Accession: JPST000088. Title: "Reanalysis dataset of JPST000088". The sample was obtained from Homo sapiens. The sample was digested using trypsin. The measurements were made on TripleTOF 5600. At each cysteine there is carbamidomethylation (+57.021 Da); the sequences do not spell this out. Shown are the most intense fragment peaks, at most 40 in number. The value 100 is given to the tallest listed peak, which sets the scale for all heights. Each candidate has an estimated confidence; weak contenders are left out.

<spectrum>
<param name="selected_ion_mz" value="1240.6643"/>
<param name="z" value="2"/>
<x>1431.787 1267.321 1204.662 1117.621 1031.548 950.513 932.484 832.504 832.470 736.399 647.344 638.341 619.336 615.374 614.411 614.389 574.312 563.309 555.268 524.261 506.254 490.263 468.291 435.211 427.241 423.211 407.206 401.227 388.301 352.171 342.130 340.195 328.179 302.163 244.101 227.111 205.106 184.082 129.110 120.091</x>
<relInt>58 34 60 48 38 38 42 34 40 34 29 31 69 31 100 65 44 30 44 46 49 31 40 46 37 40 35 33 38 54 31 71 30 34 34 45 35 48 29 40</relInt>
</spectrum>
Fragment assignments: [(614.389, "y5"), (832.504, "y7 +AF"), (1117.621, "y10 +LGD"), (1204.662, "y11 +S"), (1431.787, "y13 +VQ"), (352.171, "b3 +GFF"), (423.211, "b4 +A"), (736.399, "b7 +TLV"), (950.513, "b9 +DV"), (619.336, "b6-H2O"), (932.484, "b9-H2O"), (1031.548, "b10-H2O")]
Top hit: GFFATLVDVVVQSLGDAFPELKK
Probability: 90%
Mods: none
Calculated monoisotopic mass: 2479.3363 Da
Precursor error: -9.0 ppm
Matched intensity: 34%
Cleavages seen: 9 of 22
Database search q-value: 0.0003
Order not fixed by the main ion series: G1-F3, T5-V7, D8-V9, V11-Q12, L14-D16, A17-F18, P19-K23